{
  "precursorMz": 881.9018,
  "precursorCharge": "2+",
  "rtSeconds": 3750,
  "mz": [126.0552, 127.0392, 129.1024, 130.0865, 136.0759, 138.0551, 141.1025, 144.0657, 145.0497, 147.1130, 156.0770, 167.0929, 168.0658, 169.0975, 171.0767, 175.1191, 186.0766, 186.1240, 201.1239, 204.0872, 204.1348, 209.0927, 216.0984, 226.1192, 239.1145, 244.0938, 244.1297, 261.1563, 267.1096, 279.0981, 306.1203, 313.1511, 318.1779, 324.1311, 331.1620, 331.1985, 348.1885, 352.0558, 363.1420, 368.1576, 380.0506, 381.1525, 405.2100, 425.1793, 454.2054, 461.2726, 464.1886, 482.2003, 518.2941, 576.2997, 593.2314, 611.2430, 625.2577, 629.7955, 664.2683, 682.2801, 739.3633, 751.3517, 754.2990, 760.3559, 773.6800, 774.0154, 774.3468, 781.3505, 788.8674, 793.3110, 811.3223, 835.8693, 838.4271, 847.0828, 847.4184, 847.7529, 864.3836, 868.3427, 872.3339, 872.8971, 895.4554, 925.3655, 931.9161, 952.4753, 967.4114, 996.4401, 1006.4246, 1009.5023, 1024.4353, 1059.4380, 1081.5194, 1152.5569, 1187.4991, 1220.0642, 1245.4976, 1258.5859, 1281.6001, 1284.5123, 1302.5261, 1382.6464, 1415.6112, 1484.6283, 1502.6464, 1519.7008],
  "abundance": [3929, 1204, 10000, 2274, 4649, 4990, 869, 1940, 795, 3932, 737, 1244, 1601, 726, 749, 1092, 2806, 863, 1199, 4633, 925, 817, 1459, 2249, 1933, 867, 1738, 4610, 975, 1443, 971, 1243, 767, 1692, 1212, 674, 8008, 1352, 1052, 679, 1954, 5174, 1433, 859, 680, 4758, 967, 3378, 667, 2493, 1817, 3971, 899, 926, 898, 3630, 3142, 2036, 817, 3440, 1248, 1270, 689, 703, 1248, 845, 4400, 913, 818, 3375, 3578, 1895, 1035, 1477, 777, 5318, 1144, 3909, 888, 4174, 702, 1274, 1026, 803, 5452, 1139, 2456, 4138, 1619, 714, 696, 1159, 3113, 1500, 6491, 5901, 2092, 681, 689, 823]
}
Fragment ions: {"147.1130": "y1 +K", "261.1563": "y2 +N", "348.1885": "y3 +S", "461.2726": "y4 +I", "576.2997": "y5 +D", "739.3633": "y6 +Y", "838.4271": "y7 +V", "895.4554": "y8 +G", "952.4753": "y9 +G", "1081.5194": "y10 +E", "1152.5569": "y11 +A", "1281.6001": "y12 +E", "1382.6464": "y13 +T", "1519.7008": "y14 +H", "760.3559": "y14 2+", "244.0938": "b2 +(cam)-GE", "381.1525": "b3 +H", "482.2003": "b4 +T", "611.2430": "b5 +E", "682.2801": "b6 +A", "811.3223": "b7 +E", "868.3427": "b8 +G", "925.3655": "b9 +G", "1024.4353": "b10 +V", "1187.4991": "b11 +Y", "1302.5261": "b12 +D", "1415.6112": "b13 +I", "1502.6464": "b14 +S", "129.1024": "y1-H2O", "130.0865": "y1-NH3", "244.1297": "y2-NH3", "331.1620": "y3-NH3", "751.3517": "y14-H2O 2+", "363.1420": "b3-H2O", "464.1886": "b4-H2O", "593.2314": "b5-H2O", "664.2683": "b6-H2O", "793.3110": "b7-H2O", "1006.4246": "b10-H2O", "1284.5123": "b12-H2O", "1484.6283": "b14-H2O", "216.0984": "a2", "454.2054": "a4", "996.4401": "a10", "872.8971": "p-H2O 2+", "201.1239": "int IS", "239.1145": "int HT", "267.1096": "int EH", "279.0981": "int YD", "368.1576": "int EHT", "136.0759": "imm Y"}
Top candidate: (cam)-GEHTEAEGGVYDISNK [75%]
Neutral mass: 1761.789 Da

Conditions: The sample comes from Bombyx mori. The study characterises the N-glycome and N-glycoproteome of the silkworm Bombyx mori larvae and pupae, including virus-susceptible and virus-resistant strains, and finds glucuronylated and phosphorylcholine-modified glycans. The deposited run is a HILIC-enriched tryptic glycopeptide sample used to identify which proteins carry these glycans. Silkworm proteins, HILIC-enriched and trypsin-digested in solution (or gel bands in-gel digested), run on an Ultimate 3000 nano-HPLC with PepMap precolumn and a Q Exactive HF by LC-MS/MS. Sample details: extract: HILIC glycopeptide enrichment, trypsin in-solution digest. Digestion of the proteins employed trypsin. Mass spectrometer Q Exactive HF, fragmentation HCD.